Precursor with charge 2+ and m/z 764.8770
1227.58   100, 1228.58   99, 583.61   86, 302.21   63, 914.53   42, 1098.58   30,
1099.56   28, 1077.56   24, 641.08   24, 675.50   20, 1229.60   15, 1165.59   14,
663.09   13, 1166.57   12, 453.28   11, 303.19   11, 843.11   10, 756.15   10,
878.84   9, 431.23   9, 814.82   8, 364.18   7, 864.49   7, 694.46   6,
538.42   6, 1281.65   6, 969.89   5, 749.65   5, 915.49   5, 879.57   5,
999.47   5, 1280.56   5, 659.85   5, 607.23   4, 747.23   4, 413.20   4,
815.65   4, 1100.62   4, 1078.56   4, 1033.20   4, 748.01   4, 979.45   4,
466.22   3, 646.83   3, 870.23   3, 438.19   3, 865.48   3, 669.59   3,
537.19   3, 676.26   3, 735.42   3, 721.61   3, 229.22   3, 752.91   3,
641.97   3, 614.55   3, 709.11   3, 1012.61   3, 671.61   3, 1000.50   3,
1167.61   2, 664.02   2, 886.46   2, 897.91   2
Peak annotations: {"302.21": "y_2 +PW", "431.23": "y_3 +E", "914.53": "y_7", "1165.59": "y_10 +PGP", "583.61": "y_10 2+", "1280.56": "y_11 +D", "641.08": "y_11 2+", "364.18": "b_3 +TFD", "886.46": "b_8", "999.47": "b_9 +L", "1098.58": "b_10 +V", "1227.58": "b_11 +E", "663.09": "b_12 2+ +P", "413.20": "y_3-H2O", "756.15": "p-H2O 2+", "915.49": "y_7 isotope", "1000.50": "b_9 isotope", "1166.57": "y_10 isotope"}
Putative peptide: TFDPGPRDLVEPW, very high, 99%
PTMs: none
Theoretical neutral mass: 1527.7358 Da
Precursor mass error: +2.4 ppm
Matched intensity: 54%
Backbone bonds with an ion: 8 of 12
Protein: Ephrin type-B receptor 4 (EPHB4, P54760)
Location: 378-390
Taxon: Homo sapiens
Neutral mass: 1527.739 Da

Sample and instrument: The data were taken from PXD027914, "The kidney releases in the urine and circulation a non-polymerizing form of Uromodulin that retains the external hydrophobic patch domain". The sample was obtained from Homo sapiens. Recorded for this sample: method: Orbitrap Fusion Lumos, chymotrypsin digest, CID. Proteolysis was carried out with chymotrypsin. Fragmented using CID. Fragment tolerance: 0.5 m/z.